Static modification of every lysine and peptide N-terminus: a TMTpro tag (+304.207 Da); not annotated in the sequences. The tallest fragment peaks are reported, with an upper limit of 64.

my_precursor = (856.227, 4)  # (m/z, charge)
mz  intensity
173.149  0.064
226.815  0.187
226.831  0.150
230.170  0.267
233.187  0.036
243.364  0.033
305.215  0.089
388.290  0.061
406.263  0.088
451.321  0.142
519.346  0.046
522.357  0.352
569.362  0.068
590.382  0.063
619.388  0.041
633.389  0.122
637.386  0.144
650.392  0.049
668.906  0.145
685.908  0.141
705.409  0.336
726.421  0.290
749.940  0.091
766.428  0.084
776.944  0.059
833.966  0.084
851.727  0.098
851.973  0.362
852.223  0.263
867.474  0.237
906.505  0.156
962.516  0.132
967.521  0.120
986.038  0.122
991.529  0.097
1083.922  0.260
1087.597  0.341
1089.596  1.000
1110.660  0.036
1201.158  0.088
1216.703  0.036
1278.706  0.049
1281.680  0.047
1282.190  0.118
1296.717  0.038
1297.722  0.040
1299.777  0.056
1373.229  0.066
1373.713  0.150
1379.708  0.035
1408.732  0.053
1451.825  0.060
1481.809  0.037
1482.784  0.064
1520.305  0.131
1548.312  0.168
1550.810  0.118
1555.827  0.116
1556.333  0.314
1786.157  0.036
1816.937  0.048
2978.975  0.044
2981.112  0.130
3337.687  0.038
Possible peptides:
1. TIADKQADTNQEQAKTEDAK: almost certain
Intensity explained: 47%
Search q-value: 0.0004
Peak annotations: 305.215 (whole tag), 406.263 (b1), 451.321 (y1), 519.346 (b2), 522.357 (y2), 569.362 (b5²⁺), 590.382 (b3), 633.389 (b6²⁺), 637.386 (y3), 650.392 (y6²⁺), 668.906 (b7²⁺), 685.908 (y7²⁺), 705.409 (b4), 726.421 (b8²⁺), 749.940 (y8²⁺), 766.428 (y4), 776.944 (b9²⁺), 833.966 (b10²⁺), 851.727 (prec-H2O⁴⁺), 851.973 (prec-NH3⁴⁺), 852.223 (prec-NH3⁴⁺ M+1), 867.474 (y5), 906.505 (y16³⁺), 962.516 (b12²⁺), 967.521 (b18³⁺), 986.038 (y12²⁺), 1299.777 (y6), 1451.825 (b8)

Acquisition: Peptides were produced with trypsin as the protease. MS/MS acquired on Orbitrap Fusion Lumos.